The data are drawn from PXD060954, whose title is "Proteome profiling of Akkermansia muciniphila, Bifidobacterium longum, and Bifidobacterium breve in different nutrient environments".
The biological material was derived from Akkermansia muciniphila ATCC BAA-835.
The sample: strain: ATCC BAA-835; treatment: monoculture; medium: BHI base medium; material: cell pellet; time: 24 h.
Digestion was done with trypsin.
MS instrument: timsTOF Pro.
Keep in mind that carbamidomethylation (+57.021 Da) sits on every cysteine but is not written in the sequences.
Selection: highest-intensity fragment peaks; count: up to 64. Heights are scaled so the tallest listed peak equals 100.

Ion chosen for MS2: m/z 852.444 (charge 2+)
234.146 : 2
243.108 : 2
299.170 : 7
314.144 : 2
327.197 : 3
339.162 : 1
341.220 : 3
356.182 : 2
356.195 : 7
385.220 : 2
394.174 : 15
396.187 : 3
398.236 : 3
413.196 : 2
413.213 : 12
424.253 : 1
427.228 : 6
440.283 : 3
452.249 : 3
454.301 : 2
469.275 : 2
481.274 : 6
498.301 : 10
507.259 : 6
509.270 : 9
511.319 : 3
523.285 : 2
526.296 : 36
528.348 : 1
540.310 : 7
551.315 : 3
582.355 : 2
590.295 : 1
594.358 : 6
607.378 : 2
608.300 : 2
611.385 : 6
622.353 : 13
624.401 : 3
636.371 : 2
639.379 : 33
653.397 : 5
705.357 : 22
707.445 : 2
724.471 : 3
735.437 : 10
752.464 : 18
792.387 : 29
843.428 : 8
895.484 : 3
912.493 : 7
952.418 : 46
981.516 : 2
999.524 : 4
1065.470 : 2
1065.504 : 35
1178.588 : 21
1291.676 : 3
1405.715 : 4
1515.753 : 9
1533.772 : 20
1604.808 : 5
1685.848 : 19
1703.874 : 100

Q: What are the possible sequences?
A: VAQNLLLCSPTLCSK
Match confidence: confident

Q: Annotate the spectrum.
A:
234.146: y(2)
394.174: y(3)
507.259: y(4)
608.300: y(5)
705.357: y(6)
792.387: y(7)
952.418: y(8)
1065.504: y(9)
1178.588: y(10)
1291.676: y(11)
1405.715: y(12)
1533.772: y(13)
1604.808: y(14)
299.170: b(3)
413.213: b(4)
526.296: b(5)
639.379: b(6)
752.464: b(7)
912.493: b(8)
999.524: b(9)
590.295: y(5)-H2O
1515.753: y(13)-H2O
396.187: b(4)-NH3
509.270: b(5)-NH3
622.353: b(6)-NH3
735.437: b(7)-NH3
981.516: b(9)-H2O
385.220: a(4)
498.301: a(5)
611.385: a(6)
724.471: a(7)
1703.874: precursor
243.108: internal QN
314.144: internal AQN
427.228: internal AQNL
454.301: internal NLLL
469.275: internal QNLL

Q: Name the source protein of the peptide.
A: Class II aldolase/adducin family protein (Amuc_1829, B2UN36), residues 69 to 83.

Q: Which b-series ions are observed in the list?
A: b3, b4, b5, b6, b7, b8 and b9.